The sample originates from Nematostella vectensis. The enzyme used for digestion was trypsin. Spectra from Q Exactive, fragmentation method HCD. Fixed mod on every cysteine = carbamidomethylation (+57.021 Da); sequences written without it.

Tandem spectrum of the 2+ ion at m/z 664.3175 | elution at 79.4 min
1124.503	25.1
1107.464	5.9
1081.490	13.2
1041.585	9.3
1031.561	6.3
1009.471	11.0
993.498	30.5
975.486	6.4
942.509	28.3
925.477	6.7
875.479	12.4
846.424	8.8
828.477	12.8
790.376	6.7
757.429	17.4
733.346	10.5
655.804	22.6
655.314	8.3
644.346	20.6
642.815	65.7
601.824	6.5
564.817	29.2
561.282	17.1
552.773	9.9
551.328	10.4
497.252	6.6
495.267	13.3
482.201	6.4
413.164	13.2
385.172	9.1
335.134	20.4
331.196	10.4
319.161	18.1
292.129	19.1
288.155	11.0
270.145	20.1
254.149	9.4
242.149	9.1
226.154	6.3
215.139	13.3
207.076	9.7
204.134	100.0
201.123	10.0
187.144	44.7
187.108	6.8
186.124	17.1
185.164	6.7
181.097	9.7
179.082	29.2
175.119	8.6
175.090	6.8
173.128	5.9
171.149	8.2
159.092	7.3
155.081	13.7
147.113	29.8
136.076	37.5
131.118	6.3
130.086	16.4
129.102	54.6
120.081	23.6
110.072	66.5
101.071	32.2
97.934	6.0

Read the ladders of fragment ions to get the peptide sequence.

Precursor (2+) at m/z 664.3175: neutral mass 1326.620 Da.

y series (read from the C-terminus; start 19.018, water plus a proton):
y1 147.113: +128.095 = K
y2 204.134: +57.021 = G
y3 319.161: +115.027 = D
y 733.346: +414.185 = an unassigned stretch
y 846.424: +113.078 = L/I
y 993.498: +147.074 = F
Step from the final y ion to the whole peptide (MH+): 334.13 = an unassigned stretch

From a start of one proton (1.007), the b ions read from the N-terminal end:
b1 207.076: +206.069 = Y with the terminal +43.01
b2 335.134: +128.058 = Q
b3 482.201: +147.067 = F
b 1009.471: +527.270 = an unassigned stretch
b 1124.503: +115.032 = D
Beyond the last b ion, up to the whole peptide (MH+, less water): 185.11 = a gap that may be G + K (this step gives no order)

These steps get as far as [+43.0058]-YQFL<gap 414.185>DGK, leaving the gaps open. I and L are not distinguished.

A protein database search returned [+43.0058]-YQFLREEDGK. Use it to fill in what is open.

The gap of 414.185 is REE, calculated 414.186.
Total: 1326.620 Da calculated, 1326.620 Da from the precursor.

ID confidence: 90%
Assignments:
  147.113 y1
  204.134 y2
  319.161 y3
  733.346 y6
  846.424 y7
  993.498 y8
  497.252 y8²⁺
  561.282 y9²⁺
  207.076 b1
  335.134 b2
  482.201 b3
  1009.471 b7
  1124.503 b8
  129.102 y1-H2O
  130.086 y1-NH3
  186.124 y2-H2O
  187.108 y2-NH3
  975.486 y8-H2O
  552.773 y9-NH3²⁺
  1107.464 b8-NH3
  179.082 a1
  655.314 prec-H2O²⁺
  655.804 prec-NH3²⁺
  101.071 immonium Q
  120.081 immonium F
  136.076 immonium Y